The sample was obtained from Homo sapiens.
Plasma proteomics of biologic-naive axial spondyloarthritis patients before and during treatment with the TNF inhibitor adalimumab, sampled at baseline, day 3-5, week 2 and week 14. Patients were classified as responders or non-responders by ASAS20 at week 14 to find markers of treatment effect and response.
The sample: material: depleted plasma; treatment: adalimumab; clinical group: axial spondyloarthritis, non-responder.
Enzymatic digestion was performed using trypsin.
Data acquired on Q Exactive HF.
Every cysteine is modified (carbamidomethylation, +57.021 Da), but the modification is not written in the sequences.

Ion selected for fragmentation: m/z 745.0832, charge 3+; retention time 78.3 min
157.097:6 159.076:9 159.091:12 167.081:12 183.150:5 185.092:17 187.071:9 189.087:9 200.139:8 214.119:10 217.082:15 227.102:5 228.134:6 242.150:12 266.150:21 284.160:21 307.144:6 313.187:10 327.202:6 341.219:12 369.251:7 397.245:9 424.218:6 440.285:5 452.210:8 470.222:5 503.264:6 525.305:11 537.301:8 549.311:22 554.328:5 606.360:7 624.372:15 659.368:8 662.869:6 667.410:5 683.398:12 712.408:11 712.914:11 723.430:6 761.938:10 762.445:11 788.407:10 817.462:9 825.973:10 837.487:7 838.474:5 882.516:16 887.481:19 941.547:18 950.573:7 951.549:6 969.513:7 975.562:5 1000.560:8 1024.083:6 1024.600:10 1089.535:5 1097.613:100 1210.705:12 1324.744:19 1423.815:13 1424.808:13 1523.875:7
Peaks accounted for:
ion	m/z
y2 +CK	307.14
y4 +PV	503.26
y5 +R	659.37
y6 +E	788.41
y7 +V	887.48
y8 +I	1000.56
y9 +P	1097.61
y9++	549.31
y10 +L	1210.71
y11 +N	1324.74
y11++	662.87
y12 +V	1423.82
y12++	712.41
y13++ +V	761.94
y14++ +Q	825.97
y15++ +L	882.52
y17++ +SV	975.56
y18++ +P	1024.08
b2 +GQ(deam)	187.07
b5 +PSV	470.22
y14-NH3++	817.46
b5-H2O	452.21
a2	159.08
PS-CO internal	157.10
PS-H2O internal	167.08
PS internal	185.09
QV-CO internal	200.14
VN internal	214.12
Q(deam)P internal	227.10
QV internal	228.13
LQ internal	242.15
PSV-H2O internal	266.15
PSV internal	284.16
VVN internal	313.19
QVV internal	327.20
VLQ internal	341.22
PSVL internal	397.25
VLQV internal	440.29
PSVLQ internal	525.31
PSVLQV internal	624.37
y12++ M+1	712.91
y13++ M+1	762.45
y12 M+1	1424.81
Proposed peptide: GQ(deam)PSVLQVVNLPIVERPVCK, 98%
Intensity explained: 76% | Taxon: Homo sapiens | Neutral mass: 2232.228 Da | Order not fixed by the main ion series: G1-Q2, S4-V5, P17-V18, C19-K20